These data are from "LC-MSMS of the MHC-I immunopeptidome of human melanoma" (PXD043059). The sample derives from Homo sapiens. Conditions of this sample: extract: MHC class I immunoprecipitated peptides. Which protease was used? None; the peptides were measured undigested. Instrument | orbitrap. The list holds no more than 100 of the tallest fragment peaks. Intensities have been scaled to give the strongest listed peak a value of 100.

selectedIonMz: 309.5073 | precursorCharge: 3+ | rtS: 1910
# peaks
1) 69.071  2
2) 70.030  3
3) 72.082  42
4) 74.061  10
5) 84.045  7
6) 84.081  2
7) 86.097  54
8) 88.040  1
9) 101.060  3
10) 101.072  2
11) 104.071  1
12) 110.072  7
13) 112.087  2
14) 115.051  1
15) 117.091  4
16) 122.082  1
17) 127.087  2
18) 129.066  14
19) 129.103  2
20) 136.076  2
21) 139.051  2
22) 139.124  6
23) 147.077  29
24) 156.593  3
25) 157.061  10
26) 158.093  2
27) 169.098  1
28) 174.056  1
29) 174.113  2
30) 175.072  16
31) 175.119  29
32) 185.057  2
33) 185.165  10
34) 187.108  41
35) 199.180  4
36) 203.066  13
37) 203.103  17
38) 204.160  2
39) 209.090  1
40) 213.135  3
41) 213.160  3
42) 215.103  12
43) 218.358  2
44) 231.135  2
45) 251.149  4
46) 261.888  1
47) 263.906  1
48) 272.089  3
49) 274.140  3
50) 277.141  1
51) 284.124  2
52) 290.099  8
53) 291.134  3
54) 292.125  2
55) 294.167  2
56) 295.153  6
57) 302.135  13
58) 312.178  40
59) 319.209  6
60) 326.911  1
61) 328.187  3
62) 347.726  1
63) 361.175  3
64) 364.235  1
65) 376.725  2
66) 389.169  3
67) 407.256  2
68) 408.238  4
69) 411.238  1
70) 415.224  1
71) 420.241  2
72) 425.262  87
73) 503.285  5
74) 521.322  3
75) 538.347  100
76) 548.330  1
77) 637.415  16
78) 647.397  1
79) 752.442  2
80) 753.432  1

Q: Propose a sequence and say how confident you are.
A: SSDVIIHR
Certainty: 99%

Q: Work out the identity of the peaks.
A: 538.347 [y4] | 425.262 [y3] | 86.097 [immonium L/I] | 72.082 [immonium V] | 187.108 [internal DV-CO] | 312.178 [y2] | 147.077 [a2] | 175.119 [y1] | 175.072 [b2] | 637.415 [y5] | 203.066 [internal SD] | 302.135 [internal SDV] | 215.103 [internal DV] | 185.165 [internal VI-CO] | 157.061 [b2-H2O] | 290.099 [b3] | 110.072 [immonium H] | 295.153 [y2-NH3] | 319.209 [y5^2] | 408.238 [y3-NH3] | 251.149 [internal IH] | 272.089 [b3-H2O] | 213.160 [internal VI] | 156.593 [y2^2] | 389.169 [b4] | 213.135 [y3^2] | 328.187 [internal DVI] | 521.322 [y4-NH3] | 361.175 [a4] | 294.167 [y2-H2O] | 284.124 [internal SDV-H2O] | 112.087 [immonium R-NH3] | 158.093 [y1-NH3] | 185.057 [internal SD-H2O] | 376.725 [y6^2] | 752.442 [y6] | 420.241 [y7^2] | 411.238 [y7-H2O^2] | 364.235 [internal IIH] | 88.040 [immonium D]

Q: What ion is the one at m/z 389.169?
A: Assignment for m/z 389.169: b4, i.e. the first 4 residues (SSDV), charge 1+.

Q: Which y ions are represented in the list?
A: y1, y2, y3, y4, y5, y6 and y7.

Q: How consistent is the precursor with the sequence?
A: The deviation from the calculated m/z of 309.5067 is +2.1 ppm.